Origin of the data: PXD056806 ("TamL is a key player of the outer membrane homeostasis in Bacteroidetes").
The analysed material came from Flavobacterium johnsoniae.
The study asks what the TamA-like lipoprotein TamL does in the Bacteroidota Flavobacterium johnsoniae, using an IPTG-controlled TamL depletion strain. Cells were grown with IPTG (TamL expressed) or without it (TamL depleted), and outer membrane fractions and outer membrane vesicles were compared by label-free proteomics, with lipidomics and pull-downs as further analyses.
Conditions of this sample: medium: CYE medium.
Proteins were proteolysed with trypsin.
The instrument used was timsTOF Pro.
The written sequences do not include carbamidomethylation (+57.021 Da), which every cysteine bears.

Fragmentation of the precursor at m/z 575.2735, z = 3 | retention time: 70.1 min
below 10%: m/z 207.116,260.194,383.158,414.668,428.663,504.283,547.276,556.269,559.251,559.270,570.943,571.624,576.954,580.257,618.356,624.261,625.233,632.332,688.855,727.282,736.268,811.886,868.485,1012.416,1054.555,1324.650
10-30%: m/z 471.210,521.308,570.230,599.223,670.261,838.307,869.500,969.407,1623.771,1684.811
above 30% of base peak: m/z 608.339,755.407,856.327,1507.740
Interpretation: TDMNHAGEIFSFNLK - confident
Modified residues: none | Chemical formula: C76H114N20O24S | Calculated monoisotopic mass: 1722.8036 Da | Intensity explained: 72% | Backbone bonds with an ion: 11 of 14 | Protein: Peptidase S9, prolyl oligopeptidase active site domain protein (Fjoh_0636, A5FM97) | Neutral mass: 1722.799 Da | Residues the ladder does not order: N4-H5, F12-N13, L14-K15
Peak annotations: y_5+ (608.339), y_6+ (755.407), b_8+ (856.327), y_13+ (1507.740), b_9+ (969.407), b_8-H2O+ (838.307), b_5+ (599.223), y_4+ (521.308), b_6+ (670.261), y_14++ (811.886), y_7+ (868.485), b_8++ (428.663), y_4-NH3+ (504.283), y_12++ (688.855), y_9+ (1054.555), b_7+ (727.282), y_2+ (260.194)